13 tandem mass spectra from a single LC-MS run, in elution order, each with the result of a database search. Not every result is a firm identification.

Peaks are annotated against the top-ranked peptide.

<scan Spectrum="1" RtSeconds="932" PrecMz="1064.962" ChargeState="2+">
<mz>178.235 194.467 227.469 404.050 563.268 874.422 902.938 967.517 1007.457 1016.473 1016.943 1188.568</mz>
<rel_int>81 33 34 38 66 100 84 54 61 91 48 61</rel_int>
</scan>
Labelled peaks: 563.268 [y5]; 874.422 [y8 +PVD]; 1188.568 [y11 +GEK]
Best candidate: ASS(ph)PSGKMDGEKPVDASEEK [doubtful] / AS(ph)SPSGKMDGEKPVDASEEK [doubtful] / ASSPS(ph)GKMDGEKPVDASEEK [doubtful]
Localization is not certain.

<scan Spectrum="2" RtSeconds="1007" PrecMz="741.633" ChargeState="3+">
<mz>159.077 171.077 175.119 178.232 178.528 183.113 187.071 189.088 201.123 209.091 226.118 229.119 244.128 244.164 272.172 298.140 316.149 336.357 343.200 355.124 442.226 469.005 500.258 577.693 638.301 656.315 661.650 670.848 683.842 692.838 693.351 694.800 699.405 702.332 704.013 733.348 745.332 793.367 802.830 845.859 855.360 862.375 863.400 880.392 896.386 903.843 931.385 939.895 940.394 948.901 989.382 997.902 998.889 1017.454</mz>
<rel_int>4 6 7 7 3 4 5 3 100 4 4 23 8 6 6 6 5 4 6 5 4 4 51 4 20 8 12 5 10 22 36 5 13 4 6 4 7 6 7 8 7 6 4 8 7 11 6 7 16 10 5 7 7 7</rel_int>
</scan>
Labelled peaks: 175.119 [y1 +R]; 500.258 [y6]; 802.830 [y15^2+]; 903.843 [y17^2+ +SD]; 997.902 [y19^2+ +ST]; 229.119 [b2 +DL]; 316.149 [b3 +S]; 656.315 [y8-H3PO4]; 793.367 [y9-H3PO4]; 880.392 [y10-H3PO4]; 1017.454 [y11-H3PO4]; 948.901 [y19-H3PO4^2+]; 989.382 [y19-NH3^2+]; 298.140 [b3-H2O]; 201.123 [a2]; 171.077 [int ST-H2O]; 189.088 [int ST]
Best candidate: DLSTSDTC(cam)VEHSHSS(ph)PGGGGR [leaning] / DLSTSDTC(cam)VEHSHS(ph)SPGGGGR [doubtful]
Localization is not certain.

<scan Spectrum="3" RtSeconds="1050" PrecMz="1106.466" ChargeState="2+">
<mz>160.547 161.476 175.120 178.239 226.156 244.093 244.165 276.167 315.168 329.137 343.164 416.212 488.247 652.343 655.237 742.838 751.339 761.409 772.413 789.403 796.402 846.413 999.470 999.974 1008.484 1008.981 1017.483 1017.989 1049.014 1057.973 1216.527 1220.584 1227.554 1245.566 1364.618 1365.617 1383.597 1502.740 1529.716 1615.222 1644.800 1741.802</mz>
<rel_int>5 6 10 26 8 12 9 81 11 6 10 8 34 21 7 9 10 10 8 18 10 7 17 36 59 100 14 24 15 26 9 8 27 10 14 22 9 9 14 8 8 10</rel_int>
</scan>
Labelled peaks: 175.120 [y1 +R]; 276.167 [y2 +T]; 488.247 [y4 +PD]; 655.237 [y5 +S(ph)]; 416.212 [b4]; 652.343 [b6 +VH]; 789.403 [b7 +H]; 846.413 [b8 +G]; 1220.584 [b12]; 761.409 [a7]; 315.168 [int QSV]
Best candidate: LSQSVHHGASSEGS(ph)LS(ph)PDTR [tentative] / LSQSVHHGASS(ph)EGSLS(ph)PDTR [doubtful] / LSQSVHHGAS(ph)SEGSLS(ph)PDTR [doubtful]
Localization is not certain.

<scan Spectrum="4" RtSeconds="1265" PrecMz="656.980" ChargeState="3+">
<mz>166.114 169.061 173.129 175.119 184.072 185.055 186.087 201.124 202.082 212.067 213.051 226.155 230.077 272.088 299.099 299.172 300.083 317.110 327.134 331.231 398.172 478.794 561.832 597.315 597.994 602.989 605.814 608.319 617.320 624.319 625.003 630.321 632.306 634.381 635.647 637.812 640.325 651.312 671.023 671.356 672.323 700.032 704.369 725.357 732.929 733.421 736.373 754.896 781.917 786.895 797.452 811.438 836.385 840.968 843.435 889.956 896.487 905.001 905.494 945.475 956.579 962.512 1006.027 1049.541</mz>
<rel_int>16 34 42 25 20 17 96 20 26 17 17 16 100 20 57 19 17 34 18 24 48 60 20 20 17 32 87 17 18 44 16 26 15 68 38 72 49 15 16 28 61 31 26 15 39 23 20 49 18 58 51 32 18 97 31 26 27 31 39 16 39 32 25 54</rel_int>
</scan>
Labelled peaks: 175.119 [y1 +R]; 166.114 [y2^2+ +R]; 637.812 [y10^2+]; 186.087 [b2 +GQ]; 299.172 [b3 +L]; 605.814 [y10-CH4SO^2+]; 672.323 [y11-H3PO4^2+]; 736.373 [y12-H3PO4^2+]; 786.895 [y13-H3PO4^2+]; 843.435 [y14-H3PO4^2+]; 169.061 [b2-NH3]; 624.319 [prec-H3PO4^3+]; 635.647 [prec-CH4SO^3+]
Best candidate: GQLTKS(ph)PLAQM(ox)EEERR [fairly confident]
PTMs: phosphorylation on S6 and oxidation on M11

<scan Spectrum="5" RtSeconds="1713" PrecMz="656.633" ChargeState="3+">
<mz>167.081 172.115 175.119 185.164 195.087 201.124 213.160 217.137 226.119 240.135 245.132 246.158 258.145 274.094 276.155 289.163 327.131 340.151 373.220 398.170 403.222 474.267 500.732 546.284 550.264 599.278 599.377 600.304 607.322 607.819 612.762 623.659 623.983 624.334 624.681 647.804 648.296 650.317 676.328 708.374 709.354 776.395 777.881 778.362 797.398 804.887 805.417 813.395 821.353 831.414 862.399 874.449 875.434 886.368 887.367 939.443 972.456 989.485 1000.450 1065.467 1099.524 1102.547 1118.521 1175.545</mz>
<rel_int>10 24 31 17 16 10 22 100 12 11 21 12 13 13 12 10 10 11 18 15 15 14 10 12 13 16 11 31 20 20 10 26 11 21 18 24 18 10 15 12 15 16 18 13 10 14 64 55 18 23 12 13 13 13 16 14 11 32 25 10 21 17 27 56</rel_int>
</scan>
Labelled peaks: 175.119 [y1 +R]; 373.220 [y3 +PT]; 474.267 [y4 +T]; 708.374 [y6 +PH]; 403.222 [y7^2+ +P]; 612.762 [y10^2+ +HDS(ph)]; 245.132 [b2 +MI]; 874.449 [y8-H3PO4]; 989.485 [y9-H3PO4]; 777.881 [y14-H3PO4^2+]; 813.395 [y15-H3PO4^2+]; 217.137 [a2]
Best candidate: MIANSLNHDS(ph)PPHTPTR [confident]
PTMs: phosphorylation on S10

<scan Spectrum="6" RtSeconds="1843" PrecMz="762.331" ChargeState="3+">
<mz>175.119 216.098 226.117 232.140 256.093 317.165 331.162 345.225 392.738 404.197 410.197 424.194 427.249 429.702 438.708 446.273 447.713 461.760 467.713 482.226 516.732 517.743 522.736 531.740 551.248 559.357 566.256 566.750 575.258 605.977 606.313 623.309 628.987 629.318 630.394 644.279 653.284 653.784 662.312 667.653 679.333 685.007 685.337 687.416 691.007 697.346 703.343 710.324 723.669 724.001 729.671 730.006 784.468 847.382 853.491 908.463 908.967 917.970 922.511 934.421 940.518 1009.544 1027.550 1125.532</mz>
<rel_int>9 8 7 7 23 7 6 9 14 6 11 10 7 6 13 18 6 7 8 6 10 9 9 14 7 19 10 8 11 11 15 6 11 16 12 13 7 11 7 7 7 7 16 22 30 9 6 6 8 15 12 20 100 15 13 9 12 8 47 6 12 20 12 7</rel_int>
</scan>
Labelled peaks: 175.119 [y1 +R]; 232.140 [y2 +G]; 345.225 [y3 +L]; 446.273 [y4 +T]; 559.357 [y5 +L]; 630.394 [y6 +A]; 687.416 [y7 +G]; 784.468 [y8 +P]; 392.738 [y8^2+]; 1125.532 [y11 +SSS(ph)]; 853.491 [y9-H3PO4]; 427.249 [y9-H3PO4^2+]; 940.518 [y10-H3PO4]; 1027.550 [y11-H3PO4]; 256.093 [b3-H3PO4]; 710.324 [b8-H3PO4]; 847.382 [b9-H3PO4]; 424.194 [b9-H3PO4^2+]; 934.421 [b10-H3PO4]; 467.713 [b10-H3PO4^2+]; 531.740 [b11-H3PO4^2+]; 575.258 [b12-H3PO4^2+]; 729.671 [prec-H3PO4^3+]; 216.098 [int SQ]; 226.117 [int PGA]; 730.006 [prec-H3PO4^3+ iso1]
Best candidate: DAS(ph)PGRGSHSQSSS(ph)PGALTLGR [leaning] / DASPGRGS(ph)HSQSSS(ph)PGALTLGR [doubtful]
Localization is not certain.

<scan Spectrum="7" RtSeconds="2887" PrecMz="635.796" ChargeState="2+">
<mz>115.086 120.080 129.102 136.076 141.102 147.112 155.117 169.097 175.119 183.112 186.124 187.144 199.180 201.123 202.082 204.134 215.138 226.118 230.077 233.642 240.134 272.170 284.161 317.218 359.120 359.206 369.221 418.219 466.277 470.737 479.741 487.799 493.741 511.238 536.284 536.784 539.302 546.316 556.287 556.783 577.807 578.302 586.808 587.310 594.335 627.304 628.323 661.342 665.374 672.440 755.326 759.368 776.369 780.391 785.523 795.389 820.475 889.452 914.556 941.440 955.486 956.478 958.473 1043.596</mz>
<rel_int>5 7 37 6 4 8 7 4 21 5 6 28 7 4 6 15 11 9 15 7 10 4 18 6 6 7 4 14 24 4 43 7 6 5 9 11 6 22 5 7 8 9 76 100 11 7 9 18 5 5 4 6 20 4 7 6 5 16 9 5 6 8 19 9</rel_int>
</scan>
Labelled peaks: 175.119 [y1 +R]; 418.219 [y3 +GW]; 546.316 [y4 +K]; 661.342 [y5 +D]; 776.369 [y6 +D]; 889.452 [y7 +L]; 215.138 [b2 +TL]; 958.473 [y8-H3PO4]; 479.741 [y8-H3PO4^2+]; 536.284 [y9-H3PO4^2+]; 284.161 [b3-H3PO4]; 627.304 [b6-H3PO4]; 187.144 [a2]; 586.808 [prec-H3PO4^2+]; 186.124 [int KG]; 536.784 [y9-H3PO4^2+ iso1]; 587.310 [prec-H3PO4^2+ iso1]
Best candidate: TLS(ph)LDDKGWR [confident]
PTMs: phosphorylation on S3

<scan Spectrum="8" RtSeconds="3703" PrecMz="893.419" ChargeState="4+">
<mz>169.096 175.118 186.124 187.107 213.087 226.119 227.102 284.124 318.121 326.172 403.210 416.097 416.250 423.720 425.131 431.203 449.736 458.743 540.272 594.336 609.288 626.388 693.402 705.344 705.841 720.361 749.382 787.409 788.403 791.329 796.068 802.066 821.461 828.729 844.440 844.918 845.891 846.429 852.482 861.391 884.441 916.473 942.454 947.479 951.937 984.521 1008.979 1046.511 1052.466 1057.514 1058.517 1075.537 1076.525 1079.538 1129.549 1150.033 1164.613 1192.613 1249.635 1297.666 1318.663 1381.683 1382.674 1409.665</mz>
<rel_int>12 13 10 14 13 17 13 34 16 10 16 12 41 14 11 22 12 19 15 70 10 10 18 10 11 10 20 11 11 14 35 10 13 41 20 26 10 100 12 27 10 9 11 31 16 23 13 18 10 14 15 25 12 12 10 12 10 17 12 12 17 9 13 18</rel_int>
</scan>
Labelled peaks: 175.118 [y1 +R]; 749.382 [y7]; 846.429 [y8 +P]; 423.720 [y8^2+]; 947.479 [y9 +T]; 1075.537 [y10 +Q]; 916.473 [b9]; 458.743 [b9^2+]; 1079.538 [b10 +Y]; 540.272 [b10^2+]; 1192.613 [b11 +I]; 1249.635 [b12 +G]; 1409.665 [b13 +C(cam)]; 705.344 [b13^2+]; 1057.514 [y10-H2O]; 1058.517 [y10-NH3]; 720.361 [y14-H2O^2+]; 449.736 [b9-H2O^2+]; 845.891 [b16-H3PO4^2+]; 951.937 [b18-H3PO4^2+]; 1150.033 [b22-H3PO4^2+]; 1381.683 [a13]; 284.124 [int PAD]; 326.172 [int PDL]; 609.288 [int PDLPAD]; 705.841 [b13^2+ iso1]
Best candidate: RPPGVHNSAYIGC(cam)PS(ph)DPDLPADVQTPSSTELGR [fairly confident]
PTMs: carbamidomethylation on C13 and phosphorylation on S15

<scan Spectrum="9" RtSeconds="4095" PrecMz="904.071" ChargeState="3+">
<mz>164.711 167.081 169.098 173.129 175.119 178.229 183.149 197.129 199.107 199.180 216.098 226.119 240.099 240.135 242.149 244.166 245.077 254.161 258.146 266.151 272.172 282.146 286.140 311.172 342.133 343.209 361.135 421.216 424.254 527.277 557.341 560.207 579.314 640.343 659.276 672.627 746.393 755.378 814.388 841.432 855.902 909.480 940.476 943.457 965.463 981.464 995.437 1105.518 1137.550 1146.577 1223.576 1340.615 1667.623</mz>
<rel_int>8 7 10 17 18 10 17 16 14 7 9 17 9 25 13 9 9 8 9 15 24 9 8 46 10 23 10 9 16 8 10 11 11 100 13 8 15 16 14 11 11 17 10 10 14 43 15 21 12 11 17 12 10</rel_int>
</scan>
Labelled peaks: 175.119 [y1 +R]; 272.172 [y2 +P]; 343.209 [y3 +A]; 640.343 [y6 +PAE]; 755.378 [y7 +D]; 981.464 [y9 +PE]; 242.149 [b3 +GAI]; 1146.577 [b11]; 254.161 [y2-H2O]
Best candidate: GAIYSIPISEDGGGGSST(ph)PEDPAEAPR [doubtful] / GAIYSIPISEDGGGGSS(ph)TPEDPAEAPR [doubtful] / GAIYSIPISEDGGGGS(ph)STPEDPAEAPR [doubtful] / GAIYS(ph)IPISEDGGGGSSTPEDPAEAPR [doubtful]
Localization is not certain.

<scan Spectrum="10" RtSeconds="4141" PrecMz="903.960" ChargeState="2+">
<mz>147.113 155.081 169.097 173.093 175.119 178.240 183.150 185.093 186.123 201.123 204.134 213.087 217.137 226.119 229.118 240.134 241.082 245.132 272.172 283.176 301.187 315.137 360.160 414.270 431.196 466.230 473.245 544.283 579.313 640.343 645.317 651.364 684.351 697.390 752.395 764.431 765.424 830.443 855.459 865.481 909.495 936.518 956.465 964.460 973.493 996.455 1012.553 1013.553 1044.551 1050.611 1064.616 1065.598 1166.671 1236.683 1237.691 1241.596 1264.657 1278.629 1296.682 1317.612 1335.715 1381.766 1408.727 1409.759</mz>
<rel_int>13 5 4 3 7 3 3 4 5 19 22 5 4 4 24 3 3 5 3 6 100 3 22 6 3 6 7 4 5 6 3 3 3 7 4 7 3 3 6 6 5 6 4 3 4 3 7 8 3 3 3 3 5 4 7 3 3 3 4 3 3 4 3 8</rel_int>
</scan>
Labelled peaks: 147.113 [y1 +K]; 204.134 [y2 +G]; 301.187 [y3 +P]; 414.270 [y4 +I]; 697.390 [y7 +PDA]; 229.118 [b2 +DI]; 360.160 [b3 +M]; 473.245 [b4 +L]; 544.283 [b5 +A]; 830.443 [b8 +TGK]; 186.123 [y2-H2O]; 283.176 [y3-H2O]; 1064.616 [y11-H3PO4]; 1236.683 [y13-H3PO4]; 1012.553 [b10-H3PO4]; 201.123 [a2]; 155.081 [int PG]; 173.093 [int AT]; 185.093 [int PD-CO]; 213.087 [int PD]; 217.137 [int IM-CO]; 245.132 [int IM]; 1013.553 [b10-H3PO4 iso1]
Best candidate: DIMLATGKLS(ph)PDAIPGK [confident]
PTMs: phosphorylation on S10

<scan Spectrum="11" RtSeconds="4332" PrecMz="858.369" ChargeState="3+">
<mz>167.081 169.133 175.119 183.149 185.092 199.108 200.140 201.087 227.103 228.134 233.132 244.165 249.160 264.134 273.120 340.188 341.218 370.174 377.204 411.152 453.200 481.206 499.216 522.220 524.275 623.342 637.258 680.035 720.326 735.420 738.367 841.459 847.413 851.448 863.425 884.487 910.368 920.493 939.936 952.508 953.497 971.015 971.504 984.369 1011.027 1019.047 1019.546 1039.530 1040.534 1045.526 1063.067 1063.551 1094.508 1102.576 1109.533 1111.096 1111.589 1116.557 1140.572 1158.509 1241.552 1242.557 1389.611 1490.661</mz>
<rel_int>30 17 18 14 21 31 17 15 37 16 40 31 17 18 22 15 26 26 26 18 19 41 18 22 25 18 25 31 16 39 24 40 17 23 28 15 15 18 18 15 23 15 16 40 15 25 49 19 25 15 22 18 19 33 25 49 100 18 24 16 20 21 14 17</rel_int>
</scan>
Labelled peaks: 377.204 [y3 +TEK]; 524.275 [y4 +F]; 623.342 [y5 +V]; 738.367 [y6 +D]; 851.448 [y7 +L]; 952.508 [y8 +T]; 1039.530 [y9 +S]; 1140.572 [y10 +T]; 227.103 [b2 +EP]; 499.216 [b5 +SGQ]; 481.206 [b5-H2O]; 199.108 [a2]; 1040.534 [y9 iso1]
Best candidate: EPSGQPEDS(ph)PEAETSTLDVFTEK [fairly confident]
PTMs: phosphorylation on S9

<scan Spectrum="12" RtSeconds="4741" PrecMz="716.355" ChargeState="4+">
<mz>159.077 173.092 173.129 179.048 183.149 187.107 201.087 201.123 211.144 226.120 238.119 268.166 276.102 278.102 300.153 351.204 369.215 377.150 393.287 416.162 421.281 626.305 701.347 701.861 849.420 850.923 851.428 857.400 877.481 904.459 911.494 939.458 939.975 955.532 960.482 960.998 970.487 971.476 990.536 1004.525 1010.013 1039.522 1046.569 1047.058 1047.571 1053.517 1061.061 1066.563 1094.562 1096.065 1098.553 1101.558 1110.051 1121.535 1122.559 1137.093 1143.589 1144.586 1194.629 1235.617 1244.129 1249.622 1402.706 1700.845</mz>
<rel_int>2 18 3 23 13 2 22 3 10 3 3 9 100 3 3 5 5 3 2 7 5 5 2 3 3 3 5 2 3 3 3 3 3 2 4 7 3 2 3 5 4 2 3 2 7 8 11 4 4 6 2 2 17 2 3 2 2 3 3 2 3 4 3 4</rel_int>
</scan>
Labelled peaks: 179.048 [y1 +C(cam)]; 276.102 [y2 +P]; 377.150 [y3 +T]; 939.975 [y16^2+]; 201.087 [b2 +AE]; 300.153 [b3 +V]; 1121.535 [b10]; 1249.622 [b11 +K]; 1053.517 [b18^2+]; 1110.051 [b19^2+ +L]; 416.162 [y4-H2O]; 626.305 [y6-H2O]; 1046.569 [y10-H2O]; 1700.845 [b15-H3PO4]; 850.923 [b15-H3PO4^2+]; 1004.525 [b18-H3PO4^2+]; 1061.061 [b19-H3PO4^2+]; 1194.629 [b22-H3PO4^2+]; 173.092 [a2]; 159.077 [int GT]; 173.129 [int SI-CO]; 183.149 [int PL-CO]; 187.107 [int VS]; 201.123 [int SI]; 211.144 [int PL]; 268.166 [int PLG]; 369.215 [int PLGT]; 421.281 [int PPLL]; 851.428 [b15-H3PO4^2+ iso1]
Best candidate: AEVSSSIYFHKPRES(ph)PPLLPLGTPC(cam) [fairly confident]
PTMs: phosphorylation on S15 and carbamidomethylation on C25

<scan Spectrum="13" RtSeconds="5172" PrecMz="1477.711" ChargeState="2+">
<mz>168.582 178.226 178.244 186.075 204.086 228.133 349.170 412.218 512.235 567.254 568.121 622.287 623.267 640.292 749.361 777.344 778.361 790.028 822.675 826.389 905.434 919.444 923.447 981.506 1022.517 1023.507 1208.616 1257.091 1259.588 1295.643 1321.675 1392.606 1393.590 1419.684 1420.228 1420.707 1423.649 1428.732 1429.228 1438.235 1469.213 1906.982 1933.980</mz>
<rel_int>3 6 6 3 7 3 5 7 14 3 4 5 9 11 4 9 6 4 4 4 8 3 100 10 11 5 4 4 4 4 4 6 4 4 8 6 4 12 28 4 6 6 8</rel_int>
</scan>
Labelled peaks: 349.170 [y3 +SDK]; 512.235 [y4 +Y]; 640.292 [y5 +Q]; 826.389 [y7 +SV]; 923.447 [y8 +P]; 1022.517 [y9 +V]; 1257.091 [y23^2+]; 228.133 [b2 +VQ]; 1392.606 [b13]; 623.267 [y5-NH3]; 905.434 [y8-H2O]; 981.506 [b10-H3PO4]; 1933.980 [b19-H3PO4]; 412.218 [int PSVQ]
Best candidate: VQVDGSIGRS(ph)PTDEIANLVPSVQYSDK [leaning] / VQVDGS(ph)IGRSPTDEIANLVPSVQYSDK [doubtful]
Localization is not certain.

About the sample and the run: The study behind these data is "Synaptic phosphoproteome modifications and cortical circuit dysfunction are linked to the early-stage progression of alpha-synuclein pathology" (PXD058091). The sample is from Mus musculus. Mice were injected in the cortex or striatum with mouse alpha-synuclein preformed fibrils (PFFs) or monomeric alpha-synuclein as control to model early synucleinopathy. Phosphoproteomics of sensorimotor cortex homogenates 3 months post-injection compares PFF- versus monomer-injected animals for each injection site. The sample: strain: C57; material: sensorimotor cortex homogenate; treatment: monomeric alpha-synuclein (control); time: 3 months post-injection; extract: phosphopeptide enrichment (PolyMAC). The peptides result from digestion with trypsin. Recorded with HCD fragmentation (instrument: Orbitrap Fusion Lumos).